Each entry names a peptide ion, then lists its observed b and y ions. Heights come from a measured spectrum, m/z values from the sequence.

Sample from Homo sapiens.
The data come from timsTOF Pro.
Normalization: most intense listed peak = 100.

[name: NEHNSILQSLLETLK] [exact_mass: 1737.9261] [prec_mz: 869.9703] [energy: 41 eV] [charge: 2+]
Product m/z, rel_int (%), Annotation
361.245, 100, y_3
381.152, 78, b_3
490.287, 50, y_4
495.195, 68, b_4
582.227, 18, b_5
695.311, 14, b_6
716.455, 14, y_6
803.487, 89, y_7
808.395, 65, b_7
931.546, 24, y_8
936.453, 17, b_8
1044.630, 53, y_9
1136.569, 72, b_10
1358.789, 35, y_12
1378.696, 39, b_12
1495.848, 53, y_13

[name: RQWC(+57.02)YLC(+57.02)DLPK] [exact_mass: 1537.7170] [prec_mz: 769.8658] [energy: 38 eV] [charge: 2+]
Product m/z, rel_int (%), Annotation
244.166, 100, y_2
357.250, 79, y_3
471.246, 69, b_3
631.277, 66, b_4
632.307, 65, y_5
794.340, 32, b_5
907.424, 78, b_6
908.455, 31, y_7
1067.455, 16, b_7
1068.485, 75, y_8
1182.482, 62, b_8
1295.566, 45, b_9

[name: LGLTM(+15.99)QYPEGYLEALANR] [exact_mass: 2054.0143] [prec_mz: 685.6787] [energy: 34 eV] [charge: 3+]
Product m/z, rel_int (%), Annotation
289.162, 11, y_2
360.199, 48, y_3
385.245, 39, b_4
473.283, 39, y_4
532.280, 47, b_5
544.320, 94, y_5
616.817, 23, y_11²⁺
660.339, 11, b_6
673.363, 100, y_6
698.349, 32, y_12²⁺
786.447, 33, y_7
823.402, 28, b_7
920.455, 15, b_8
949.510, 12, y_8
1006.532, 7, y_9
1049.497, 15, b_9
1106.519, 26, b_10
1232.627, 28, y_11
1269.582, 24, b_11
1382.666, 17, b_12

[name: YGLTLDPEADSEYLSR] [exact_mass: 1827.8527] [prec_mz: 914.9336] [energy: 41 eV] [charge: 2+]
Product m/z, rel_int (%), Annotation
262.151, 100, y_2
334.176, 38, b_3
435.224, 43, b_4
538.298, 53, y_4
548.308, 46, b_5
663.335, 92, b_6
667.341, 62, y_5
754.373, 8, y_6
869.400, 37, y_7
940.437, 48, y_8
960.467, 22, b_9
1069.480, 47, y_9
1075.494, 19, b_10
1166.532, 87, y_10
1281.559, 32, y_11
1394.643, 9, y_12
1495.691, 52, y_13

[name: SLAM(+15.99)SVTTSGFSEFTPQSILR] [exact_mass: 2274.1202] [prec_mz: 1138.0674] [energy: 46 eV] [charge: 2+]
Product m/z, rel_int (%), Annotation
272.160, 17, b_3
288.203, 52, y_2
401.287, 18, y_3
419.196, 49, b_4
488.319, 14, y_4
506.228, 42, b_5
605.296, 30, b_6
616.378, 8, y_5
706.344, 16, b_7
713.430, 62, y_6
807.392, 29, b_8
814.478, 100, y_7
894.424, 71, b_9
951.445, 31, b_10
961.547, 28, y_8
1090.589, 34, y_9
1098.514, 32, b_11
1177.621, 29, y_10
1314.588, 32, b_13
1324.690, 25, y_11
1381.711, 14, y_12
1468.743, 30, y_13
1562.704, 24, b_15
1569.791, 8, y_14
1670.838, 31, y_15

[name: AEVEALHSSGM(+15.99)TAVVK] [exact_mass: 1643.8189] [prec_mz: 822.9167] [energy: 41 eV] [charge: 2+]
Product m/z, rel_int (%), Annotation
246.181, 9, y_2
300.155, 45, b_3
416.287, 49, y_4
429.198, 100, b_4
500.235, 34, b_5
721.391, 53, y_7
750.378, 59, b_7
808.423, 46, y_8
837.410, 45, b_8
895.455, 37, y_9
1032.514, 31, y_10
1145.598, 30, y_11
1216.635, 45, y_12
1229.547, 42, b_12
1399.652, 15, b_14

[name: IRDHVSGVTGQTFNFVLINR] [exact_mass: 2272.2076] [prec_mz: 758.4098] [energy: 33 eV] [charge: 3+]
Product m/z, rel_int (%), Annotation
289.162, 28, y_2
354.693, 37, b_6²⁺
402.246, 58, y_3
432.738, 42, b_8²⁺
515.330, 77, y_4
562.317, 57, y_9²⁺
575.802, 60, b_11²⁺
614.398, 35, y_5
626.326, 100, b_12²⁺
626.346, 50, y_10²⁺
699.860, 55, b_13²⁺
756.881, 47, b_14²⁺
761.467, 23, y_6
765.400, 37, b_7
830.416, 57, b_15²⁺
864.469, 8, b_8
875.510, 62, y_7
965.516, 9, b_9
1022.538, 25, b_10
1022.578, 27, y_8
1123.626, 8, y_9
1150.596, 29, b_11
1251.644, 36, b_12
1251.684, 8, y_10
1308.706, 21, y_11

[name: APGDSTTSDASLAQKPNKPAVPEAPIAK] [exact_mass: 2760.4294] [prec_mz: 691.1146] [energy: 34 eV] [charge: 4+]
Product m/z, rel_int (%), Annotation
218.150, 42, y_2
341.146, 18, b_4
363.213, 21, y_7²⁺
412.747, 16, y_8²⁺
428.178, 13, b_5
428.287, 21, y_4
496.792, 11, y_10²⁺
499.324, 17, y_5
529.225, 21, b_6
560.840, 3, y_11²⁺
628.366, 19, y_6
630.273, 8, b_7
666.388, 18, y_13²⁺
717.305, 3, b_8
725.419, 100, y_7
730.435, 17, y_14²⁺
794.464, 11, y_15²⁺
824.488, 16, y_8
829.983, 15, y_16²⁺
832.332, 20, b_9
885.437, 30, b_18²⁺
895.525, 23, y_9
903.369, 11, b_10
930.041, 13, y_18²⁺
965.560, 38, y_19²⁺
969.482, 14, b_20²⁺
990.401, 19, b_11
992.578, 11, y_10
1019.016, 11, b_21²⁺
1023.073, 11, y_20²⁺
1066.589, 36, y_21²⁺
1103.485, 7, b_12
1117.113, 10, y_22²⁺
1120.672, 14, y_11
1167.582, 12, b_24²⁺
1174.522, 13, b_13
1234.715, 16, y_12
1331.768, 7, y_13